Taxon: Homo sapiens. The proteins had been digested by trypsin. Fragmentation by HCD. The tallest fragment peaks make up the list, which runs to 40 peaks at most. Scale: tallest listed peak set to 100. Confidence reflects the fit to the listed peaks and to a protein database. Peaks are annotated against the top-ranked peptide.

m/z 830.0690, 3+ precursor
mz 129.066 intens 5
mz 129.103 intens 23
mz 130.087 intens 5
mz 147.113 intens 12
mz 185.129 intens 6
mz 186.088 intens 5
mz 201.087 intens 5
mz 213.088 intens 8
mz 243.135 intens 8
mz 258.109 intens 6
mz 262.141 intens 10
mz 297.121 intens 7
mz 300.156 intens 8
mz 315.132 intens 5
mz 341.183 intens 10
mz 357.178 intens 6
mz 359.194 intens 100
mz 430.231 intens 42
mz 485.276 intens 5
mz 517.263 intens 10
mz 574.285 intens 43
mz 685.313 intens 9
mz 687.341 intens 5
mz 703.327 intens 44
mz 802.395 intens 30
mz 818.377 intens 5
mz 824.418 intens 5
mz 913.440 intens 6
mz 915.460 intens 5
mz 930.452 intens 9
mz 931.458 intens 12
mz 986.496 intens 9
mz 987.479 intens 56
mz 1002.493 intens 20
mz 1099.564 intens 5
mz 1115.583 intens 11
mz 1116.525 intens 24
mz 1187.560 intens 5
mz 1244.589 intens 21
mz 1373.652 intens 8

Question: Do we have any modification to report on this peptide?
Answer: Yes, it bears oxidation on M6.

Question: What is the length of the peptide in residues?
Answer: Length: 25 residues.

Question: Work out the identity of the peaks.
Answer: 147.113 y1 +K, 262.141 y2 +D, 359.194 y3 +P, 430.231 y4 +A, 517.263 y5 +S, 574.285 y6 +G, 703.327 y7 +E, 802.395 y8 +V, 930.452 y9 +Q, 987.479 y10 +G, 1116.525 y11 +E, 1187.560 y12 +A, 1244.589 y13 +G, 485.276 b5, 818.377 b8 +M[Oxidation]GE, 931.458 b9 +L, 1002.493 b10 +A, 1115.583 b11 +L, 129.103 y1-H2O, 130.087 y1-NH3, 341.183 y3-H2O, 685.313 y7-H2O, 913.440 b9-H2O, 129.066 internal AG, 185.129 internal LA, 186.088 internal GQ, 201.087 internal AE, 213.088 internal PD, 243.135 internal EL, 258.109 internal EGA, 297.121 internal EGQ-H2O, 300.156 internal GEL, 315.132 internal EGQ, 357.178 internal QVE

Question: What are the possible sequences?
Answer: KLAGDM[Oxidation]GELALEGAEGQVEGSAPDK
Confidence: 0.99